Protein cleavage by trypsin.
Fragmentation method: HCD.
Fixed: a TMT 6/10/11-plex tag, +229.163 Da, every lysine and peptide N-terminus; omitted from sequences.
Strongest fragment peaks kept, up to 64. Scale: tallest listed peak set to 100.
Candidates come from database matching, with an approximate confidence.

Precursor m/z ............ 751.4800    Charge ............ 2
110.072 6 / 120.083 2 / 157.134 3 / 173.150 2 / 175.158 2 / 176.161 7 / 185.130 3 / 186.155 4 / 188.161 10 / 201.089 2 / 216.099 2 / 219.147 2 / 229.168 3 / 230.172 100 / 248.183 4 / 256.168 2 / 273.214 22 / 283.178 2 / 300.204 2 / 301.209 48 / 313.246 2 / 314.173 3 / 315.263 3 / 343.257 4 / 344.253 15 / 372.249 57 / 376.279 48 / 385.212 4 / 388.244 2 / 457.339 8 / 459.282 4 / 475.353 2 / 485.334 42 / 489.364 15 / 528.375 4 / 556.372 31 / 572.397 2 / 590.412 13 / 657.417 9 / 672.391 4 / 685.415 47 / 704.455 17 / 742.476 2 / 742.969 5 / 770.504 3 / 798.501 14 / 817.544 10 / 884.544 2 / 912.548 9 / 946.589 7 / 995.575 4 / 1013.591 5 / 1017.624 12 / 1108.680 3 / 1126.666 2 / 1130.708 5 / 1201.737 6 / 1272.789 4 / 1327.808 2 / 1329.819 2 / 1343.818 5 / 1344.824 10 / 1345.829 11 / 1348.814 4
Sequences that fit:
1) AALAEINTLK	99%
Chemical formula: C62[13C]8H122N14[15N]2O19
Intensity explained: 84%
Order taken from the database: none
Annotation: 157.134: int. AL-CO, 185.130: int. AL, 201.089: int. AE, 216.099: int. NT, 230.172: tag ion, 256.168: int. ALA, 273.214: a1, 301.209: b1, 314.173: int. LAE, 344.253: a2, 372.249: b2, 376.279: y1, 385.212: int. ALAE, 457.339: a3, 485.334: b3, 489.364: y2, 528.375: a4, 556.372: b4, 572.397: y3-H2O, 590.412: y3, 657.417: a5, 685.415: b5, 704.455: y4, 742.476: parent-H2O^2+, 742.969: parent-NH3^2+, 770.504: a6, 798.501: b6, 817.544: y5, 884.544: a7, 912.548: b7, 946.589: y6, 995.575: b8-H2O, 1013.591: b8, 1017.624: y7, 1126.666: b9, 1130.708: y8, 1201.737: y9